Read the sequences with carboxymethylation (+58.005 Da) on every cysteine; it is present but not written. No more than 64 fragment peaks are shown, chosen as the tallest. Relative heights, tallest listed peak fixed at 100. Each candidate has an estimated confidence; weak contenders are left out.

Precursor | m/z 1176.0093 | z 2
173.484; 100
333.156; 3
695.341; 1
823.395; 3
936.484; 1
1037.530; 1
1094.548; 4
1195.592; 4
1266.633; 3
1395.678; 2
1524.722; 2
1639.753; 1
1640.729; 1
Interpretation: NAFACFDEEATGTIQEDYLR - 0.99
Formula: C101H147N25O38S
Mass error: -0.8 ppm
Explained intensity: 20%
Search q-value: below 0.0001
Measured neutral mass: 2350.004 Da
Fragment annotation:
- y10, 1195.59
- y9, 1094.55
- y11, 1266.63
- b3, 333.16
- y6, 823.40
- y12, 1395.68
- y13, 1524.72
- y5, 695.34
- y8, 1037.53
- y7, 936.48
- y14, 1639.75

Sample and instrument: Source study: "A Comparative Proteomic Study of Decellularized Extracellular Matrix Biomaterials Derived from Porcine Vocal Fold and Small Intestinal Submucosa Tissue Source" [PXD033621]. Taxon: Sus scrofa. Recorded for this sample: material: vocal fold; treatment: decellularized. Proteins were subjected to digestion with trypsin. The instrument in this experiment was Orbitrap Fusion.